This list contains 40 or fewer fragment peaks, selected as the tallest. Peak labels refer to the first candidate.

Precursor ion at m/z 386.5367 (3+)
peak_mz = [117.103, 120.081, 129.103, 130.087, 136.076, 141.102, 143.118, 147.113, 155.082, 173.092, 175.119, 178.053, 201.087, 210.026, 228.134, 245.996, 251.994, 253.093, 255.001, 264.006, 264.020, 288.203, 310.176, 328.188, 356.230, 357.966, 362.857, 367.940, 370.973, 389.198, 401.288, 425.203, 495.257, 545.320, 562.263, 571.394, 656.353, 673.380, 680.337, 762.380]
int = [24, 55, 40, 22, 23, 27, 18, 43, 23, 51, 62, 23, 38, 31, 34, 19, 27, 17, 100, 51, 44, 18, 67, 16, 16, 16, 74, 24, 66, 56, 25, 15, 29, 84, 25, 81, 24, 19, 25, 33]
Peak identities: 147.113 is y_1+; 310.176 is y_2+; 425.203 is y_3+; 562.263 is y_4+; 762.380 is y_6+; 495.257 is y_9++; 362.857 is y_10+++; 129.103 is y_1-H2O+; 130.087 is y_1-NH3+; 141.102 is a_2+; 136.076 is Imm-Y
Likeliest peptide: APGGLSLHDYK
ID confidence: 99%
Formula: C52H80N14O16
Calculated mass: 1156.5877 Da
Share of listed intensity explained: 27%
Bond coverage: 7 of 10
Protein: Transcription factor JunB (JUNB, P17275)
Residues: 23-33
Species: Homo sapiens
Neutral mass: 1156.588 Da

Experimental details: The analysed material came from Homo sapiens. Proteolysis was carried out with trypsin. Fragmented using HCD.